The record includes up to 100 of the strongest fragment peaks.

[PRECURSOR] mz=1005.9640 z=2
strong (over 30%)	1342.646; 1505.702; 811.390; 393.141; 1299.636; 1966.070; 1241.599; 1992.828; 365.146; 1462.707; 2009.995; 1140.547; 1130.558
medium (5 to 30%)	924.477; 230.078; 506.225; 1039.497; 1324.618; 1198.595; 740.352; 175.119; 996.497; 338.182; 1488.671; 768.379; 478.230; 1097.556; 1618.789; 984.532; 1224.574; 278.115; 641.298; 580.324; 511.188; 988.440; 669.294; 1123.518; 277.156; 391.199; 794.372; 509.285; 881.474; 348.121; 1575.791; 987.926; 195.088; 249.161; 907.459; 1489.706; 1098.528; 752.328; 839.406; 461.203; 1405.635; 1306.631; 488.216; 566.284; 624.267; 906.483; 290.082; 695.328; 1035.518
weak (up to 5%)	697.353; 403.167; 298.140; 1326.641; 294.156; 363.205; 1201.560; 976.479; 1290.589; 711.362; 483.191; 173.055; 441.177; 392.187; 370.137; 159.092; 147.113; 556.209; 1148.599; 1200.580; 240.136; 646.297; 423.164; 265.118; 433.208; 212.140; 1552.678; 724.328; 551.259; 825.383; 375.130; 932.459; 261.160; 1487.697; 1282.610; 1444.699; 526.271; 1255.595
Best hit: DGGYLYTTTDIAC[Carbamidomethyl]AK[Carbamyl]YR
Chance of being right: 0.90
Precursor mass error: -0.9 ppm | Backbone bonds with an ion: 15 of 16 | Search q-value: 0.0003 | Protein match: Arginine--tRNA ligase (argS, A0ABD0BUD5) | Protein's organism: Enterobacter cloacae | Precursor neutral mass: 2009.913 Da | Order not fixed by the main ion series: D1-G2
Ion assignments: 173.055 b2; 175.119 y1; 230.078 b3; 249.161 int. YL-28; 265.118 int. YT; 277.156 int. YL; 278.115 int. GGY; 338.182 y2; 365.146 a4; 375.130 b4-18; 391.199 int. GGYL; 393.141 b4; 478.230 a5; 488.216 b5-18; 506.225 b5; 509.285 y3; 580.324 y4; 641.298 a6; 669.294 b6; 740.352 y5; 752.328 b7-18; 794.372 y6-17; 811.390 y6; 924.477 y7; 1039.497 y8; 1123.518 y9-17; 1140.547 y9; 1224.574 y10-17; 1241.599 y10; 1324.618 y11-18; 1342.646 y11; 1487.697 y12-18; 1488.671 y12-17; 1505.702 y12; 1618.789 y13

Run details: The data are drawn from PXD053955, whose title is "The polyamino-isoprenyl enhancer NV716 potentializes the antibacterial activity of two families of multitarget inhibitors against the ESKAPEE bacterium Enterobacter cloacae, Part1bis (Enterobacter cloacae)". Sample: Enterobacter cloacae. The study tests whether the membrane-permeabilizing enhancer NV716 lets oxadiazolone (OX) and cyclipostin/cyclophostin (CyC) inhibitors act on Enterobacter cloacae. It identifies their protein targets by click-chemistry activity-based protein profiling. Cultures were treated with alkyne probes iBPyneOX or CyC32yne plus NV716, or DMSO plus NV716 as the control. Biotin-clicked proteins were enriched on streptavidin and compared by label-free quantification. Conditions of this sample: strain: ATCC 23355; material: cell lysate; extract: streptavidin enrichment of click-labelled proteins. Proteins were proteolysed with trypsin. The instrument in this experiment was Q Exactive Plus. Where isotope peaks gave a fragment's charge, it was converted to its singly charged m/z.